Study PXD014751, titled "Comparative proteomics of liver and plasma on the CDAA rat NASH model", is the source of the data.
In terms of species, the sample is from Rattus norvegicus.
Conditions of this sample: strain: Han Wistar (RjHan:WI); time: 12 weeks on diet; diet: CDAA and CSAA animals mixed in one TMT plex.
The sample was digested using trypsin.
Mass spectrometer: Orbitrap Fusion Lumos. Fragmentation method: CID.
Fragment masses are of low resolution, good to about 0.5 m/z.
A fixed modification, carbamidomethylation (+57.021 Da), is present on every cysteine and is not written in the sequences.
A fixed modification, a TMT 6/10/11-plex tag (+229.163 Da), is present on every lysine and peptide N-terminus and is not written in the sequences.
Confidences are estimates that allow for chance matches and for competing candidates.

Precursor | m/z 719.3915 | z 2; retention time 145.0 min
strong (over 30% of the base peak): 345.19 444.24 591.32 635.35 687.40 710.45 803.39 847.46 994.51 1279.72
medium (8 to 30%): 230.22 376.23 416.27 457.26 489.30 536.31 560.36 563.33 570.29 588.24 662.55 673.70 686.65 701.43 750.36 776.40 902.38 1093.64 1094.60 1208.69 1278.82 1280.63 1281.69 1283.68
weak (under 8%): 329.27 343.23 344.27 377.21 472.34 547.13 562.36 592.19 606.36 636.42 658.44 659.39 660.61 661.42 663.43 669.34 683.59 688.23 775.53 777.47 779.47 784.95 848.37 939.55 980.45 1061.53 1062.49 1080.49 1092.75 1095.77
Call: DVFPDVCK, probability 99%
Modifications: only the fixed ones | Precursor error: -3.8 ppm | Share of listed intensity explained: 58% | Bonds covered: 7 of 7 | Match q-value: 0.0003 | Taxon: Rattus norvegicus | Measured neutral mass: 1436.768 Da
Ions assigned: 376.23 y1, 536.31 y2, 635.35 y3, 750.36 y4, 847.46 y5, 994.51 y6, 1093.64 y7, 345.19 b1, 444.24 b2, 591.32 b3, 803.39 b5, 902.38 b6, 1062.49 b7, 416.27 a2, 563.33 a3, 710.45 prec-H2O^2, 377.21 y1 isotope, 592.19 b3 isotope, 636.42 y3 isotope, 848.37 y5 isotope, 1094.60 y7 isotope